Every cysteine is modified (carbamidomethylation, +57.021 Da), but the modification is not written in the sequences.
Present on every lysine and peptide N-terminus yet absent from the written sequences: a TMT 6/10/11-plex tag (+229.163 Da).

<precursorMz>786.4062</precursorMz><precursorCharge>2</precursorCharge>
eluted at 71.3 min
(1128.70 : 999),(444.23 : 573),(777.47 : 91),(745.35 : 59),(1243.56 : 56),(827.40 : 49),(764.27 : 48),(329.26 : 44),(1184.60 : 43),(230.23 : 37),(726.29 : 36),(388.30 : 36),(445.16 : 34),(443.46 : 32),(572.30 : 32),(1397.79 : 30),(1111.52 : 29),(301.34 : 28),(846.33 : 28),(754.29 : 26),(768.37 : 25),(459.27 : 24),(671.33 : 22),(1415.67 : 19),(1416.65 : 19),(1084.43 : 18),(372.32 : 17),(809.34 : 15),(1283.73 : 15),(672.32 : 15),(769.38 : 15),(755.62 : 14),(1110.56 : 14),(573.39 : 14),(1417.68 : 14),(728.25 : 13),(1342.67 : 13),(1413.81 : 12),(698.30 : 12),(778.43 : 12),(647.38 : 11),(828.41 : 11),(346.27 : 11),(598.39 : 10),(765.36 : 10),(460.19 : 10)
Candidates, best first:
#1 VDPGQTPMEVNR - 99%
Modifications: only the fixed ones | Theoretical neutral mass: 1570.7976 Da | Precursor mass error: +0.1 ppm | Explained intensity: 80% | Bond coverage: 6 of 11 | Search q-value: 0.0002 | Protein match: cAMP-dependent protein kinase type I regulatory subunit (PAPYR_9210, A0ABQ8UAK6) | Protein positions: 320-331
Fragment annotation:
y3	388.30
y6	745.35
y7	846.33
y10	1128.70
y11	1243.56
b1	329.26
b2	444.23
b5	726.29
b6	827.40
b9	1184.60
b11	1397.79
y10-H2O	1110.56
y10-NH3	1111.52
a1	301.34
prec-H2O++	777.47
b2 M+1	445.16

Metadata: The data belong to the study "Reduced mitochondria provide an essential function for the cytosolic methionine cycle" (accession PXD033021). Sample species: Paratrimastix pyriformis. Sample conditions: material: cells; tmt channels: differential centrifugation subcellular fractions (LOPIT). Enzyme: trypsin. Recorded with CID fragmentation (instrument: Orbitrap Fusion). Fragments were measured at unit resolution, so match them within 0.5 m/z.